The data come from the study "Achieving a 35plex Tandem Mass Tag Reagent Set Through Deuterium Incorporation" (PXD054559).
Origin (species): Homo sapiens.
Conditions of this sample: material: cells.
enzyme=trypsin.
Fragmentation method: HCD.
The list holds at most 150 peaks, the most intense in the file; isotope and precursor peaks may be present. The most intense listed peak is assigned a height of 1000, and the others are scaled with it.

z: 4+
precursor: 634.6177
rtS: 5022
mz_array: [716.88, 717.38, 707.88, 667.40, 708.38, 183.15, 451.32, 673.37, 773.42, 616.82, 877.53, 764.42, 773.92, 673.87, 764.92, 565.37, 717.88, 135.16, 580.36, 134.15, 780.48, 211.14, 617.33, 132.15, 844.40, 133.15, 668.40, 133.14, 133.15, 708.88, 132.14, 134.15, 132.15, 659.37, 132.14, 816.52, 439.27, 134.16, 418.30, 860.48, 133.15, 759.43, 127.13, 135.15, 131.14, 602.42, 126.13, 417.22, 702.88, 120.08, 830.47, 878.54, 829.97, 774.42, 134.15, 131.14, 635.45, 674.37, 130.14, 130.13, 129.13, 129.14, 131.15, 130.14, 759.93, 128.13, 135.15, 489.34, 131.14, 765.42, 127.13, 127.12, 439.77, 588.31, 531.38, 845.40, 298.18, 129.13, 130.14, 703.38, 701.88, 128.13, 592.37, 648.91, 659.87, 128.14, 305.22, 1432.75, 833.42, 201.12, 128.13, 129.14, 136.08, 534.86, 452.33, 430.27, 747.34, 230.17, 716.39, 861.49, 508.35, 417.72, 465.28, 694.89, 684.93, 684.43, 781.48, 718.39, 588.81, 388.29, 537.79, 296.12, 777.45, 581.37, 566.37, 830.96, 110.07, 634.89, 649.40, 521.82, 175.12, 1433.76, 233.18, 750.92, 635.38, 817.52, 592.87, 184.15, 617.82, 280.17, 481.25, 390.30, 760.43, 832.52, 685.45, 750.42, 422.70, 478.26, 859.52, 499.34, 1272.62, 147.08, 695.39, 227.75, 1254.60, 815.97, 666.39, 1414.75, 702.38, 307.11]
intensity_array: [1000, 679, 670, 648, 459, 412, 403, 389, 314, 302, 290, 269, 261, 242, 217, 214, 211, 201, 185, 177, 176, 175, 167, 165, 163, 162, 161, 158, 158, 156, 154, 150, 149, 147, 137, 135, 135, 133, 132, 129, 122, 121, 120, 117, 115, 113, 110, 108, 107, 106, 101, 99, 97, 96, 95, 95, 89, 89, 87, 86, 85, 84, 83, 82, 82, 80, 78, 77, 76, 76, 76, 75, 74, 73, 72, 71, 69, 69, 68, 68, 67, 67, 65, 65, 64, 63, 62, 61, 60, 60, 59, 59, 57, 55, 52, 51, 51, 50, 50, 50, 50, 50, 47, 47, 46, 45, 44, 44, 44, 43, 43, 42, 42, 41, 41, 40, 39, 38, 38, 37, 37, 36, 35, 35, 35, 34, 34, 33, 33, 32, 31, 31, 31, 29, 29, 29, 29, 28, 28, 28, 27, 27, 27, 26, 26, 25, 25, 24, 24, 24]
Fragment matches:
- y1, 451.32
- y2, 580.36
- y3, 667.40
- y4, 780.48
- y5, 877.53
- y5²⁺, 439.27
- b4, 833.42
- b4²⁺, 417.22
- b5²⁺, 481.25
- b6²⁺, 537.79
- b7²⁺, 588.31
- b8²⁺, 616.82
- b9²⁺, 673.37
- b10, 1432.75
- b10²⁺, 716.88
- b11²⁺, 773.42
- b12²⁺, 829.97
- y5-H2O, 859.52
- y5-H2O²⁺, 430.27
- b10-H2O, 1414.75
- b10-H2O²⁺, 707.88
- b11-H2O²⁺, 764.42
- int(LP-CO), 183.15
- int(LS), 201.12
- int(LP), 211.14
- int(PLS-H2O), 280.17
- int(PLS), 298.18
- tag ion, 305.22
- tag reporter, 126.13
- tag reporter, 127.12
- tag reporter, 127.13
- tag reporter, 127.13
- tag reporter, 128.13
- tag reporter, 128.13
- tag reporter, 128.13
- tag reporter, 128.14
- tag reporter, 129.13
- tag reporter, 129.13
- tag reporter, 129.14
- tag reporter, 129.14
- tag reporter, 130.13
- tag reporter, 130.14
- tag reporter, 130.14
- tag reporter, 130.14
- tag reporter, 131.14
- tag reporter, 131.14
- tag reporter, 131.14
- tag reporter, 131.15
- tag reporter, 132.14
- tag reporter, 132.14
- tag reporter, 132.15
- tag reporter, 132.15
- tag reporter, 133.14
- tag reporter, 133.15
- tag reporter, 133.15
- tag reporter, 133.15
- tag reporter, 134.15
- tag reporter, 134.15
- tag reporter, 134.15
- tag reporter, 134.16
- tag reporter, 135.15
- tag reporter, 135.15
- tag reporter, 135.16
- int(LP-CO) iso1, 184.15
- b4²⁺ iso1, 417.72
- y5²⁺ iso1, 439.77
- y1 iso1, 452.33
- y2 iso1, 581.37
- b7²⁺ iso1, 588.81
- b8²⁺ iso1, 617.33
- b8²⁺ iso2, 617.82
- y3 iso1, 668.40
- b9²⁺ iso1, 673.87
- b9²⁺ iso2, 674.37
- b10-H2O²⁺ iso1, 708.38
- b10-H2O²⁺ iso2, 708.88
- b10²⁺ iso1, 717.38
- b10²⁺ iso2, 717.88
- b10²⁺ iso3, 718.39
- b11-H2O²⁺ iso1, 764.92
- b11-H2O²⁺ iso2, 765.42
- b11²⁺ iso1, 773.92
- b11²⁺ iso2, 774.42
- y4 iso1, 781.48
- b12²⁺ iso1, 830.47
- b12²⁺ iso2, 830.96
- y5 iso1, 878.54
- b10 iso1, 1433.76
Possible peptides: {"[+304.2071]-C[+57.0215]RPDQLTGLSLLPLSEK[+304.2071]": "high"}
Modifications: a TMTpro tag on the N-terminus, carbamidomethylation on C1 and a TMTpro tag on K17; Elemental formula: C99[13C]14H193N25[15N]4O33S; Theoretical neutral mass: 2534.4387 Da; Bonds covered: 13 of 16; Measured neutral mass: 2534.442 Da; Residues the ladder does not order: C1-D4